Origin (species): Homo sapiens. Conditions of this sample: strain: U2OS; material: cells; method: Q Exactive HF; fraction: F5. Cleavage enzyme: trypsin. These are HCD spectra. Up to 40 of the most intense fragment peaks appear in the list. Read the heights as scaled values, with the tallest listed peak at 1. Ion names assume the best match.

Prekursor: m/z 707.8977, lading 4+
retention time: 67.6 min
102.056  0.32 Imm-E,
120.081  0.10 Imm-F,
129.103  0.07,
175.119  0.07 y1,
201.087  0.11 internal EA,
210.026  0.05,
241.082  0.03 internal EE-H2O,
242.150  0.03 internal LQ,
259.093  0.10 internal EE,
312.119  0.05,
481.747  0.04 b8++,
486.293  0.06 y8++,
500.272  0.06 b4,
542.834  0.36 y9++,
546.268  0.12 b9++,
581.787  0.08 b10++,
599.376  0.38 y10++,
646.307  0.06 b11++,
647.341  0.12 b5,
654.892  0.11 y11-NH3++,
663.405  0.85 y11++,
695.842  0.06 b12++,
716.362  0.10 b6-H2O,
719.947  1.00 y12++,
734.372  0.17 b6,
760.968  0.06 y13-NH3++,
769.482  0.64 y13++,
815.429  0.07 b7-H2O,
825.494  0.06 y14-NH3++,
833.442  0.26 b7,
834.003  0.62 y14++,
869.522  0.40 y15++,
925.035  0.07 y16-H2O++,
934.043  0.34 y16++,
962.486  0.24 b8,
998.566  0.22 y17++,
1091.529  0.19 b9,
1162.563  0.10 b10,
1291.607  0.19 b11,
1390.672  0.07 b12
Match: KLEEFSVEEAEVLQILTQVNVVRR
ID confidence: confident
Other candidates: none
Mods: none; Monoisotopic mass: 2827.5444 Da; Explained intensity: 98%; Protein: Probable ATP-dependent RNA helicase DDX49 (DDX49, Q9Y6V7); Residues whose order the peaks leave open: K1-E4, T17-R23